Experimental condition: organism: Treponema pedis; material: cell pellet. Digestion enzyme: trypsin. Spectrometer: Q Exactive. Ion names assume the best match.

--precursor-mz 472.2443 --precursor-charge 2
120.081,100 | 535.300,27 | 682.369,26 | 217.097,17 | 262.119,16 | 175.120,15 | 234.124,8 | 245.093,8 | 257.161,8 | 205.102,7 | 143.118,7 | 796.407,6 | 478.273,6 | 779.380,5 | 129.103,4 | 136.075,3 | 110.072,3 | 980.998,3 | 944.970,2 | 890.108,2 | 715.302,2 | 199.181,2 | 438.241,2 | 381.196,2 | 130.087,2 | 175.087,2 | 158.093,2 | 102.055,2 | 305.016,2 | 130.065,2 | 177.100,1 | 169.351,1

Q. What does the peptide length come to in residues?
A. 8 residues long.

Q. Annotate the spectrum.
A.
175.120,y1
535.300,y5
682.369,y6
796.407,y7
262.119,b2
158.093,y1-17
257.161,y2-17
779.380,y7-17
245.093,b2-17
234.124,a2
381.196,a3
120.081,immonium F

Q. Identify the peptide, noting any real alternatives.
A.
* FNFGGFVR - 99%